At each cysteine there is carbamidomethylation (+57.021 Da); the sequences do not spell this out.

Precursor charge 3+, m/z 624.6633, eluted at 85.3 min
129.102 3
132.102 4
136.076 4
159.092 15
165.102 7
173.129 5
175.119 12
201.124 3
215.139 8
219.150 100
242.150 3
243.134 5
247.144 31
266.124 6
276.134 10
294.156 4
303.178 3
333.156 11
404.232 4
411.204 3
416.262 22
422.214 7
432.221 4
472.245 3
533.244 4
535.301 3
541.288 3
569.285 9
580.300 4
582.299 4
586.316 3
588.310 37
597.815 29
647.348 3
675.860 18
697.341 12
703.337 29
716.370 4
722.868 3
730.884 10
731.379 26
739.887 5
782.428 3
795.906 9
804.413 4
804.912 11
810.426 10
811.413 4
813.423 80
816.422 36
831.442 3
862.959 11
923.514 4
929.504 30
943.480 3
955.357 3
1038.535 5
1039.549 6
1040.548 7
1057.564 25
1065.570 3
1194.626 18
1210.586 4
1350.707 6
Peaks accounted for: 175.119 y(1); 303.178 y(2); 416.262 y(3); 588.310 y(5); 703.337 y(6); 816.422 y(7); 929.504 y(8); 1057.564 y(9); 1194.626 y(10); 597.815 y(10)(2+); 647.348 y(11)(2+); 1350.707 y(12); 675.860 y(12)(2+); 739.887 y(13)(2+); 813.423 y(14)(2+); 862.959 y(15)(2+); 247.144 b(2); 943.480 b(8); 472.245 b(8)(2+); 730.884 y(13)-H2O(2+); 731.379 y(13)-NH3(2+); 804.413 y(14)-H2O(2+); 804.912 y(14)-NH3(2+); 219.150 a(2); 242.150 int. QI; 266.124 int. HQ; 276.134 int. FQ; 294.156 int. GVH; 333.156 int. FQG; 422.214 int. QGVH; 432.221 int. VFQG
Potential peptides:
#1 FVFQGVHQILDGDLQR | 99%
Formula: C85H130N24O24
Calculated monoisotopic mass: 1870.9690 Da
Precursor mass error: -0.5 ppm
Explained intensity: 78%
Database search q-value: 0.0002
Measured neutral mass: 1870.968 Da
Stretches of unproven order: G12-D13

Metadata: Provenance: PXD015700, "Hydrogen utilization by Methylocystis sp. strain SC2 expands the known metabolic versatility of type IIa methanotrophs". Organism of origin: Methylocystis hydrogenophila. Sample conditions: strain: SC2; material: cells. Enzyme used for proteolysis: trypsin. Acquisition was done on Q Exactive.